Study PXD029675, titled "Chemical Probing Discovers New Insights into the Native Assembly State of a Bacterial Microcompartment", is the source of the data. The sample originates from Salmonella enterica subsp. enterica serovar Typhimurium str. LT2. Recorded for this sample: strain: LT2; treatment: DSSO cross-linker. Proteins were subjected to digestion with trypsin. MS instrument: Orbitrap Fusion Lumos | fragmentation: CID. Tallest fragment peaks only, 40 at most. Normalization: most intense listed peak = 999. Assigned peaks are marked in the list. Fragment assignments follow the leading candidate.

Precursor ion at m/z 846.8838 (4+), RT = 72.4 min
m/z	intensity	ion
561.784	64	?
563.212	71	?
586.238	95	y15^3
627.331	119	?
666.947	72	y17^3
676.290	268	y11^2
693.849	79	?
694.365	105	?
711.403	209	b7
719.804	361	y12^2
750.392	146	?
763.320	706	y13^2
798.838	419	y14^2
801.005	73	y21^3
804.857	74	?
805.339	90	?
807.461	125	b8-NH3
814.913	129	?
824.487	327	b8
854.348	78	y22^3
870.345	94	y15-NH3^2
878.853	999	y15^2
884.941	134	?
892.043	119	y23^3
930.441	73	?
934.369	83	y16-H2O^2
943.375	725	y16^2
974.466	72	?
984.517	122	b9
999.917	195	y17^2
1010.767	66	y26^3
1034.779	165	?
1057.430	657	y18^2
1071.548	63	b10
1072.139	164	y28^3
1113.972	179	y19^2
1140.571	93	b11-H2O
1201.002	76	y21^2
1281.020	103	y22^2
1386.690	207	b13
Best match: AVLAENLIC(cam)SSLDLEC(cam)ASSNDQTFTHSDMR, 99%
Modifications: carbamidomethylation on C9 and carbamidomethylation on C16
Elemental formula: C138H222N40O53S3
Precursor mass error: -0.2 ppm
Explained intensity: 83%
Cleavages seen: 15 of 29
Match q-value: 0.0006
Measured neutral mass: 3383.506 Da
Order not fixed by the main ion series: A1-V2, L3-A4, E5-L7, N20-R30